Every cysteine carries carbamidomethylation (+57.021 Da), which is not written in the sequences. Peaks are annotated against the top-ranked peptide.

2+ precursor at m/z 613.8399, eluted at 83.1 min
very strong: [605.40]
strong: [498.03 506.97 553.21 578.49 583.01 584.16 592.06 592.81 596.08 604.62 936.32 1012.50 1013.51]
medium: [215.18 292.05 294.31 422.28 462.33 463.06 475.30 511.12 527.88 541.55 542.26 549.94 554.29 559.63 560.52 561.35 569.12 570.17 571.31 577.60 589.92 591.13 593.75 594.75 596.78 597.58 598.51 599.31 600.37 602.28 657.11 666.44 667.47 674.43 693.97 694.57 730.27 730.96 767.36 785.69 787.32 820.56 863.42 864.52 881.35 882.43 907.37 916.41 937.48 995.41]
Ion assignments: 294.31 y2, 422.28 y3, 553.21 y4, 666.44 y5, 767.36 y6, 881.35 y7, 1012.50 y8, 506.97 y8++, 215.18 b2, 674.43 b6, 863.42 y7-H2O, 995.41 y8-NH3, 787.32 b7-H2O, 916.41 b8-NH3, 604.62 precursor-H2O++, 554.29 y4 isotope, 667.47 y5 isotope, 882.43 y7 isotope
Candidate peptides: {"TLMNTIMQLR(+6)": "99%"}
Mods: a heavy SILAC label on R10
Calculated mass: 1225.6618 Da
Share of listed intensity explained: 27%
Observed mass: 1225.665 Da
Order taken from the database: T1-L2, L9-R10

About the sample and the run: The biological source of the sample is Mus musculus. Recorded for this sample: strain: TtT/GF; material: cultured cells; silac mix: vehicle (light) and SB431542 TGFβ receptor I inhibitor (heavy); fraction: fraction 20. The protein sample was treated with trypsin for digestion. Instrument | LTQ Orbitrap. Expect fragment mass errors of up to 0.5 m/z.